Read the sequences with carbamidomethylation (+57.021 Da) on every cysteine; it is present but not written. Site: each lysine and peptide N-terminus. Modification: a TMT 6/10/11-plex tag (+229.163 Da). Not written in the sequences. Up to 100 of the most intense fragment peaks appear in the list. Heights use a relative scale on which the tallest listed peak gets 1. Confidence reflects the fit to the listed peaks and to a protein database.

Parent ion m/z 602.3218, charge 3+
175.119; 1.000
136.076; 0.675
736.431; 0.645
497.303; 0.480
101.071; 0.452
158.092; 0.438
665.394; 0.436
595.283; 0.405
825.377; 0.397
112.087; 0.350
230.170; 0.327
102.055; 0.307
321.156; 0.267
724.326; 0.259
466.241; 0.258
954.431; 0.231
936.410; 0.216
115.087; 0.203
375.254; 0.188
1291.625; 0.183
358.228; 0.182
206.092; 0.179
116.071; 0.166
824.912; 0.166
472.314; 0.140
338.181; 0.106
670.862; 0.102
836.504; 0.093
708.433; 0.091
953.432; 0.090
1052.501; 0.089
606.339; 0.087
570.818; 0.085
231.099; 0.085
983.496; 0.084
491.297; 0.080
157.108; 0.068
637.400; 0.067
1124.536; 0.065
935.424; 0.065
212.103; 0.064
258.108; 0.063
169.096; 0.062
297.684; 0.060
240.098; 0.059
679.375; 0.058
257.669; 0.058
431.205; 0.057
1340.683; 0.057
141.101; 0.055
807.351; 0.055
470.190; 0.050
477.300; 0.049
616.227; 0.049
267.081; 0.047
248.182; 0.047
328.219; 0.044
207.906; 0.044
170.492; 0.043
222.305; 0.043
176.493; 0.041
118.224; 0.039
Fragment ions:
175.119 → y1
338.181 → y2
466.241 → y3
595.283 → y4
724.326 → y5
825.377 → y6
953.432 → y7
1052.501 → y8
1291.625 → y11
358.228 → b1
257.669 → b2++
157.108 → y1-H2O
158.092 → y1-NH3
321.156 → y2-NH3
935.424 → y7-H2O
936.410 → y7-NH3
497.303 → b2-NH3
297.684 → b3-NH3++
665.394 → b4-NH3
736.431 → b5-NH3
141.101 → internal PA-CO
169.096 → internal PA
231.099 → internal TE
240.098 → internal EQ-H2O
258.108 → internal EQ
101.071 → imm Q
102.055 → imm E
112.087 → imm R-NH3
136.076 → imm Y
230.170 → tag ion
Putative peptide: QRPAAVQTEEQYR
Certainty: firm, 99%
PTMs: only the fixed ones
Source protein: Tyrosine-protein phosphatase non-receptor type 18 (PTPN18, Q99952)
Residues: 270-282
Order not fixed by the main ion series: P3-A5

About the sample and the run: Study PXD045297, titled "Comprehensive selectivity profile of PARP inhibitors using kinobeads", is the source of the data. organism=Homo sapiens. The sample: material: lysate mix of HEK293, K-562, HepG2 cells and placenta; method: kinobeads pull-down, TMT labelled. The proteins were cleaved with trypsin.